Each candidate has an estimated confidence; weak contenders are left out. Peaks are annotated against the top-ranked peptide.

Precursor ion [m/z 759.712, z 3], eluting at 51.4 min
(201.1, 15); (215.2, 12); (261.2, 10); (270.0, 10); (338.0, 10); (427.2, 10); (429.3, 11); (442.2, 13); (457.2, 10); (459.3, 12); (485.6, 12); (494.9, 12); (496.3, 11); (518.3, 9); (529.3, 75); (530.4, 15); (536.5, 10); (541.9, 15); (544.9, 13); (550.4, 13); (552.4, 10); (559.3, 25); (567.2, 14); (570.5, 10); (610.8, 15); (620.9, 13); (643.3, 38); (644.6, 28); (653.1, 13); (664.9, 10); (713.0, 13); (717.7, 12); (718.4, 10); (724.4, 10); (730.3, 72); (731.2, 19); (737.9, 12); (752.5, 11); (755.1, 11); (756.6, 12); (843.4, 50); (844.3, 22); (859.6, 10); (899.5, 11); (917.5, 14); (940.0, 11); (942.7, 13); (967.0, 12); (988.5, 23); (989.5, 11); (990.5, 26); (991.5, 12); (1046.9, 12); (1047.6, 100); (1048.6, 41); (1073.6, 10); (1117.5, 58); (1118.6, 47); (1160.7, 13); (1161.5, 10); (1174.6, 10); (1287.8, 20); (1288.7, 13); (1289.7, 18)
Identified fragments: [(529.3, "y5"), (643.3, "y6 +N"), (730.3, "y7 +S"), (843.4, "y8 +L"), (990.5, "y9 +F"), (1047.6, "y10 +G"), (1160.7, "y11 +I"), (1289.7, "y12 +E"), (917.5, "b8"), (459.3, "b8++"), (988.5, "b9 +A"), (494.9, "b9++"), (1117.5, "b10 +E"), (559.3, "b10++"), (1287.8, "b12 +IG"), (644.6, "b12++"), (550.4, "b10-H2O++"), (530.4, "y5 M+1"), (731.2, "y7 M+1"), (844.3, "y8 M+1"), (989.5, "b9 M+1"), (991.5, "y9 M+1"), (1048.6, "y10 M+1"), (1118.6, "b10 M+1"), (1161.5, "y11 M+1"), (1288.7, "b12 M+1")]
Putative peptide: YTHMPSSLAEIGFLSNPGDLK (confidence 99%)
Explained intensity: 64%
Protein: Cell wall hydrolase/autolysin (Ccel_1350, B8I1A6)
Observed mass: 2276.114 Da
Stretches of unproven order: Y1-L8, P17-K21

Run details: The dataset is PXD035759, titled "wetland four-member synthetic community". Experimental condition: organism: Ruminiclostridium cellulolyticum + Desulfovibrio vulgaris + Methanospirillum hungatei + Methanosaeta concilii; strain: H10 + Hildenborough + JF-1 + GP6; material: cells (quad-culture cell pellet); medium: modified VM medium with 10 g/L cellulose. enzyme=trypsin. Spectra from LTQ Orbitrap Elite, fragmentation method HCD. Expect fragment mass errors of up to 0.5 m/z.